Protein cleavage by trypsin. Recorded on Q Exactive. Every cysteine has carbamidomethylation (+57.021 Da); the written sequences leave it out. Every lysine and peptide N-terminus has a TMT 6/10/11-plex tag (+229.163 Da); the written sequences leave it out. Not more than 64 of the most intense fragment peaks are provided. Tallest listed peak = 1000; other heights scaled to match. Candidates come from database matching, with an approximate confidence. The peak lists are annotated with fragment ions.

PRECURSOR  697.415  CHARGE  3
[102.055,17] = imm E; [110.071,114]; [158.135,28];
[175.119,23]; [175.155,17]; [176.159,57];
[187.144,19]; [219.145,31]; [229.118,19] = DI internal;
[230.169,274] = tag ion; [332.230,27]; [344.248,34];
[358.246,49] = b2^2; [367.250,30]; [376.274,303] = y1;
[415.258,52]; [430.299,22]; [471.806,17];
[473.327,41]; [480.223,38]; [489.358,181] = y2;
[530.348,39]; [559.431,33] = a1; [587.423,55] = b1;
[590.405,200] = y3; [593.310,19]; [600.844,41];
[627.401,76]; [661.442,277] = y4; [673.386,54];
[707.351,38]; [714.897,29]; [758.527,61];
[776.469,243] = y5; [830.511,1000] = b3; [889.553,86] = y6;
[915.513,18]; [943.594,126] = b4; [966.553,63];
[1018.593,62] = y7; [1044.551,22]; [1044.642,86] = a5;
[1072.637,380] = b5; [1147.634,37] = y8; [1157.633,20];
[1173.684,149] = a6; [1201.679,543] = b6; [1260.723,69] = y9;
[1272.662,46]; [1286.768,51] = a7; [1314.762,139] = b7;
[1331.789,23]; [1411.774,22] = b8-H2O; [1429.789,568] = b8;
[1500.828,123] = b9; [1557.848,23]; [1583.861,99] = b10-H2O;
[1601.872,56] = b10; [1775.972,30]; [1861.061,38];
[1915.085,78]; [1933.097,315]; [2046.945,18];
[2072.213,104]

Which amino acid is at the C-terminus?
That is lysine (K).

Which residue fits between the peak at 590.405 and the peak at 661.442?
The gap comes to 71.037. The residue that fits is alanine (A), residue mass 71.037.

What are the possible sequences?
KQDIEELDATLK
Match confidence: 99%
Also possible: nothing close

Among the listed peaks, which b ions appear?
b1, b2, b3, b4, b5, b6, b7, b8, b9 and b10.